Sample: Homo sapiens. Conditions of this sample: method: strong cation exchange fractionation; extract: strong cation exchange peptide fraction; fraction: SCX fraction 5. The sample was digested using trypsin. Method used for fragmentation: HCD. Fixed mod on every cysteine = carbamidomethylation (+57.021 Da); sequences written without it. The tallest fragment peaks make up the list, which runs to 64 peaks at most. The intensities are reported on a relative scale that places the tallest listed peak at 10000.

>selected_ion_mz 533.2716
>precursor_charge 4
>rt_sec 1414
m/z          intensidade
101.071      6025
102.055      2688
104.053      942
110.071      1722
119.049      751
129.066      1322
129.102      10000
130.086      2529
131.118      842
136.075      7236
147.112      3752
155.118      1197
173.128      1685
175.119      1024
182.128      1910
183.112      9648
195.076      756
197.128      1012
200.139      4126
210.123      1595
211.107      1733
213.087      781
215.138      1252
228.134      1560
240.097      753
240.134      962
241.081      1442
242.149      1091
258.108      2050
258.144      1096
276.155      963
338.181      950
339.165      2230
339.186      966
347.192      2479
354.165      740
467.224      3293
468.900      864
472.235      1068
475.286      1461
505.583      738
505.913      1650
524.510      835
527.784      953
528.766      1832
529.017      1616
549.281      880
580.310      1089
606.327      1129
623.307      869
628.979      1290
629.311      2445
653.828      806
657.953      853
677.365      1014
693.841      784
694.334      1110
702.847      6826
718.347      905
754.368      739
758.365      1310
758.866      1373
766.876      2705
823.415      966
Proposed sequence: QVQELQGQRQEEAMKAEK
Confidence: very strong, 99%
Other possibilities: none in contention
Formula: C87H148N28O32S
Calculated monoisotopic mass: 2129.0535 Da
Precursor error: +1.8 ppm
Matched intensity: 63%
Backbone bonds with an ion: 10 of 17
Order not fixed by the main ion series: Q1-V2, Q3-E4, G7-E12
Fragment assignments: 147.112 is y1 | 276.155 is y2 | 347.192 is y3 | 475.286 is y4 | 606.327 is y5 | 677.365 is y6 | 339.186 is y6 2+ | 702.847 is y12 2+ | 468.900 is y12 3+ | 766.876 is y13 2+ | 823.415 is y14 2+ | 549.281 is y14 3+ | 228.134 is b2 | 129.102 is y1-H2O | 130.086 is y1-NH3 | 258.144 is y2-H2O | 693.841 is y12-H2O 2+ | 694.334 is y12-NH3 2+ | 758.365 is y13-NH3 2+ | 210.123 is b2-H2O | 211.107 is b2-NH3 | 338.181 is b3-H2O | 339.165 is b3-NH3 | 467.224 is b4-H2O | 580.310 is b5-H2O | 653.828 is b11-H2O 2+ | 718.347 is b12-H2O 2+ | 101.071 is a1 | 200.139 is a2 | 528.766 is p-H2O 4+ | 529.017 is p-NH3 4+ | 240.097 is internal-QE-H2O | 242.149 is internal-LQ | 258.108 is internal-QE | 102.055 is imm E | 104.053 is imm M | 758.866 is y13-NH3 2+ isotope